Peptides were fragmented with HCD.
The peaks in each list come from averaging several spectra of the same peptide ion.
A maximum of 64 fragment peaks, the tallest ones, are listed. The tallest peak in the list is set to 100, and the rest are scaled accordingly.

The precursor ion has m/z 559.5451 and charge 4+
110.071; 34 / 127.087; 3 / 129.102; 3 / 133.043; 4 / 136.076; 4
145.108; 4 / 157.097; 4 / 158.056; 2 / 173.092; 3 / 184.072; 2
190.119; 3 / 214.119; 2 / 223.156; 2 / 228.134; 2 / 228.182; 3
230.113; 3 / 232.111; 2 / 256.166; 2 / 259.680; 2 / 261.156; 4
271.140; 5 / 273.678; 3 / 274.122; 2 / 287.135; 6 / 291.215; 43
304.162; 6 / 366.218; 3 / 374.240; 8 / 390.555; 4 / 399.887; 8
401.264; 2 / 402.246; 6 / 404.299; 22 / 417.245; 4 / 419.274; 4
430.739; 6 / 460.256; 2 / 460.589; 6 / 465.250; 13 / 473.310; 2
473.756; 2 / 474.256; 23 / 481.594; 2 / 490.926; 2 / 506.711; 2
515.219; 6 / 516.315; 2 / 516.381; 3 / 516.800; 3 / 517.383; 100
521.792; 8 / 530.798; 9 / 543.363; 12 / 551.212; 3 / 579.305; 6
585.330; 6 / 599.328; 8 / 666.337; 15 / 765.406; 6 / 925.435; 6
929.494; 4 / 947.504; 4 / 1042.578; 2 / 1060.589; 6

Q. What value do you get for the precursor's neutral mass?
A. 2234.151 Da; that is (m/z − 1.00728) times 4.

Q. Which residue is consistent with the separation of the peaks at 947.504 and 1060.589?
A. The spacing comes out at 113.085. That corresponds to leucine or isoleucine (L/I), residue mass 113.084.

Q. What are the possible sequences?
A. (itraq4)-K(itraq4)EANESLHLC(cam)VSC(cam)QK(itraq4) [very high]

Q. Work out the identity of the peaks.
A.
immonium H 110.071
immonium C(cam) 133.043
cleaved tag 145.108
b2++ 273.678
int LC(cam) 274.122
y1 291.215
b4++ 366.218
b8+++ 399.887
y2-H2O 401.264
y2-NH3 402.246
y2 419.274
b5++ 430.739
b6-H2O++ 465.250
b6++ 474.256
b10+++ 490.926
b7-H2O++ 521.792
b7++ 530.798
y3 579.305
b8++ 599.328
y4 666.337
y5 765.406
y6 925.435
b6-H2O 929.494
b6 947.504
b7-H2O 1042.578
b7 1060.589

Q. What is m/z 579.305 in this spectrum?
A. The signal at m/z 579.305 corresponds to y3, namely the last 3 residues (CQK), charge 1+.